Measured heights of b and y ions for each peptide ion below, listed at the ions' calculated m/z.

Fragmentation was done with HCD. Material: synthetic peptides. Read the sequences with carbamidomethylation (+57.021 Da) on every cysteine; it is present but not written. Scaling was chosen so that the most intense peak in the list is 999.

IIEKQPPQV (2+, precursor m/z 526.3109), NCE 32
118.086 40 [y1]; 227.175 210 [b2]; 246.145 20 [y2];
343.198 150 [y3]; 355.216 40 [b6^2]; 356.218 30 [b3];
403.742 20 [b7^2]; 440.250 999 [y4]; 484.313 30 [b4];
568.309 30 [y5]; 612.372 140 [b5]; 696.404 100 [y6];
709.424 70 [b6]; 806.477 20 [b7]; 825.446 350 [y7];
934.536 30 [b8]; 938.531 80 [y8]

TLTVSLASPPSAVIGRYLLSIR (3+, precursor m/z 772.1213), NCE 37
175.119 320 [y1]; 215.139 450 [b2]; 288.203 30 [y2];
316.187 180 [b3]; 375.235 60 [y3]; 502.287 30 [b5];
722.935 120 [y13^2]; 764.466 60 [y6]; 771.462 959 [y14^2];
814.978 749 [y15^2]; 850.496 969 [y16^2]; 907.038 400 [y17^2];
950.554 999 [y18^2]; 977.589 30 [y8]; 1000.089 240 [y19^2];
1050.612 250 [y20^2]; 1444.863 30 [y13]

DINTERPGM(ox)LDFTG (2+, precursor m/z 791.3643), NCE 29
177.087 839 [y2]; 229.118 649 [b2]; 324.155 230 [y3];
343.161 290 [b3]; 439.182 30 [y4]; 444.209 180 [b4];
515.735 200 [b9^2]; 552.266 30 [y5]; 572.277 40 [b10^2];
573.251 40 [b5]; 629.790 150 [b11^2]; 677.309 80 [y12^2];
703.324 120 [b12^2]; 729.353 999 [b6]; 753.848 150 [b13^2];
826.405 20 [b7]; 853.376 270 [y8]; 883.427 50 [b8];
1009.477 230 [y9]; 1030.462 609 [b9]; 1138.520 150 [y10];
1143.546 250 [b10]; 1239.567 170 [y11]; 1258.573 829 [b11];
1353.610 210 [y12]; 1405.642 290 [b12]

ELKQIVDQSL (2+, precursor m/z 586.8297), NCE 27
132.102 599 [y1]; 219.134 899 [y2]; 243.134 350 [b2];
347.193 100 [y3]; 371.229 150 [b3]; 462.219 200 [y4];
465.766 150 [y8^2]; 477.766 100 [b8^2]; 499.287 250 [b4];
612.372 300 [b5]; 711.440 450 [b6]; 826.467 250 [b7];
930.525 999 [y8]; 954.525 250 [b8]; 1041.557 100 [b9];
1043.609 649 [y9]

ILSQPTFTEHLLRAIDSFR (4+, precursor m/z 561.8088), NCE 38
175.119 130 [y1]; 227.175 170 [b2]; 314.207 20 [b3];
322.187 20 [y2]; 409.219 480 [y3]; 409.903 30 [y10^3];
432.738 20 [y7^2]; 486.600 20 [y12^3]; 489.280 50 [y8^2];
524.246 40 [y4]; 535.623 30 [y13^3]; 545.822 70 [y9^2];
569.306 30 [y14^3]; 601.656 130 [y15^3]; 614.352 290 [y10^2];
637.330 30 [y5]; 678.873 130 [y11^2]; 708.367 50 [y6];
729.397 320 [y12^2]; 802.931 480 [y13^2]; 853.455 480 [y14^2];
901.981 999 [y15^2]; 1009.526 20 [y17^2]

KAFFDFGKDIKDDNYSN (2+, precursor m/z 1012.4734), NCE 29
133.061 106 [y1]; 200.139 191 [b2]; 220.093 170 [y2];
347.208 276 [b3]; 383.156 106 [y3]; 494.276 361 [b4];
497.199 64 [y4]; 609.303 935 [b5]; 649.351 64 [b11^2];
756.372 340 [b6]; 764.378 85 [b13^2]; 813.393 234 [b7];
821.399 425 [b14^2]; 839.373 85 [y14^2]; 855.348 298 [y7];
902.931 999 [b15^2]; 912.907 276 [y15^2]; 941.488 298 [b8];
946.447 723 [b16^2]; 948.426 213 [y16^2]; 968.432 404 [y8];
1056.515 404 [b9]; 1083.459 191 [y9]; 1169.599 383 [b10];
1211.554 64 [y10]; 1268.575 213 [y11]; 1297.694 128 [b11];
1412.721 64 [b12]; 1415.644 106 [y12]

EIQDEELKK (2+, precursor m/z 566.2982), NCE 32
147.113 237 [y1]; 243.134 196 [b2]; 275.208 309 [y2];
388.292 175 [y3]; 445.235 196 [y7^2]; 501.777 216 [y8^2];
517.334 134 [y4]; 646.377 319 [y5]; 761.404 917 [y6];
889.463 999 [y7]

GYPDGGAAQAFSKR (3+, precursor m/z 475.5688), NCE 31
175.119 243 [y1]; 221.092 121 [b2]; 269.161 94 [y4^2];
303.214 54 [y2]; 304.679 67 [y5^2]; 368.709 40 [y6^2];
390.246 229 [y3]; 404.227 67 [y7^2]; 439.746 40 [y8^2];
468.257 121 [y9^2]; 496.767 364 [y10^2]; 537.314 364 [y4];
554.281 904 [y11^2]; 602.807 999 [y12^2]; 608.352 445 [y5];
736.410 162 [y6]; 807.447 135 [y7]; 878.484 27 [y8];
935.506 27 [y9]; 992.527 54 [y10]; 1107.554 121 [y11]

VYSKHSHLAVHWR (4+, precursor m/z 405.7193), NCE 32
175.119 320 [y1]; 249.632 340 [y3^2]; 263.139 40 [b2];
299.166 90 [y4^2]; 334.685 50 [y5^2]; 361.198 320 [y2];
381.537 170 [y9^3]; 391.227 110 [y6^2]; 424.235 90 [y10^3];
453.246 190 [y11^3]; 459.756 180 [y7^2]; 498.257 599 [y3];
503.272 220 [y8^2]; 507.600 170 [y12^3]; 512.272 50 [b9^2];
571.802 480 [y9^2]; 597.326 559 [y4]; 635.849 40 [y10^2];
668.363 999 [y5]; 679.365 220 [y11^2]; 781.447 430 [y6];
918.506 210 [y7]; 1005.538 210 [y8]; 1142.597 40 [y9]

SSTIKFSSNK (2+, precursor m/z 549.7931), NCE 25
147.113 390 [y1]; 175.071 210 [b2]; 261.156 150 [y2];
276.119 300 [b3]; 348.188 150 [y3]; 355.695 40 [y6^2];
389.203 290 [b4]; 412.237 80 [y7^2]; 435.220 200 [y4];
462.761 889 [y8^2]; 506.277 430 [y9^2]; 517.298 50 [b5];
582.288 859 [y5]; 664.366 140 [b6]; 710.383 999 [y6];
751.398 130 [b7]; 823.467 360 [y7]; 838.430 90 [b8];
924.515 340 [y8]; 952.473 220 [b9]

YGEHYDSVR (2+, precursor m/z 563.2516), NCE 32
175.119 190 [y1]; 221.092 160 [b2]; 274.187 30 [y2];
350.135 40 [b3]; 361.219 330 [y3]; 388.688 999 [y6^2];
453.209 150 [y7^2]; 476.246 330 [y4]; 481.720 659 [y8^2];
487.194 170 [b4]; 639.310 789 [y5]; 650.257 60 [b5];
765.284 70 [b6]; 776.369 300 [y6]; 852.316 30 [b7];
905.411 80 [y7]; 951.384 20 [b8]; 962.433 130 [y8]